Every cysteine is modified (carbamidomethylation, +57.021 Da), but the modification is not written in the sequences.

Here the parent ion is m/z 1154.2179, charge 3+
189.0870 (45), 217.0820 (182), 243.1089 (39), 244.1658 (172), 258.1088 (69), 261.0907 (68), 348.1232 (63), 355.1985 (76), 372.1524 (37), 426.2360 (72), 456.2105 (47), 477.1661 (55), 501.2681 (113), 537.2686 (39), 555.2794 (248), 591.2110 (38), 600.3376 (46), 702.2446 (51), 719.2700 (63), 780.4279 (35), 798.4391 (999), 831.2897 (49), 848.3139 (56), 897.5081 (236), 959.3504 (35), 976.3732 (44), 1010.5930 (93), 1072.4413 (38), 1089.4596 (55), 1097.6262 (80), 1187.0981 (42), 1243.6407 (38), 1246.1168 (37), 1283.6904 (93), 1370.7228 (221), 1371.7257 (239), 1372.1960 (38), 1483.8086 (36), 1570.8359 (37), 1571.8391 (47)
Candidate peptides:
1) SEMENQEQIEESKAQESISEGSLVPTVQEPK | very strong
Modifications: none | Elemental formula: C143H234N38O59S | Mass error: +3.5 ppm | Share of listed intensity explained: 93% | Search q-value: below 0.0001 | Measured neutral mass: 3459.632 Da | Residues whose order the peaks leave open: S1-E2, E10-E16, E20-G21, P25-T26, Q28-E29, P30-K31
Ion assignments:
* 798.4391 = y7
* 555.2794 = PTVQE internal
* 1371.7257 = y13 iso1
* 897.5081 = y8
* 1370.7228 = y13
* 217.0820 = b2
* 244.1658 = y2
* 501.2681 = y4
* 1283.6904 = y12
* 1010.5930 = y9
* 1097.6262 = y10
* 355.1985 = y3-H2O
* 426.2360 = PTVQ internal
* 258.1088 = QE internal
* 261.0907 = EM internal
* 719.2700 = b6
* 348.1232 = b3
* 848.3139 = b7
* 477.1661 = b4
* 1089.4596 = b9
* 702.2446 = b6-NH3
* 831.2897 = b7-NH3
* 1571.8391 = y15 iso1
* 600.3376 = y5
* 189.0870 = a2
* 976.3732 = b8
* 243.1089 = NQ internal
* 591.2110 = b5
* 372.1524 = ENQ internal
* 1570.8359 = y15
* 1483.8086 = y14
* 780.4279 = y7-H2O
* 959.3504 = b8-NH3

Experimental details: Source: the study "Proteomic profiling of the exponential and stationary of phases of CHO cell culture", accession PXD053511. Organism: Cricetulus griseus. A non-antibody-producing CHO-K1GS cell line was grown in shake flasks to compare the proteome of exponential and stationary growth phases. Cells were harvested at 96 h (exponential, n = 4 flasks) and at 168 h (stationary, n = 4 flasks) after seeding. Sample details: strain: CHO-K1GS (non-antibody producing); material: cell pellet; medium: CD FortiCHO with 4 mM L-glutamine; treatment: cycloheximide before harvest; dose: 100 µg/ml for 5 min; time: 96 h (exponential phase). Enzyme used for proteolysis: trypsin. Peptides were fragmented with HCD and the spectra were recorded on Orbitrap Eclipse.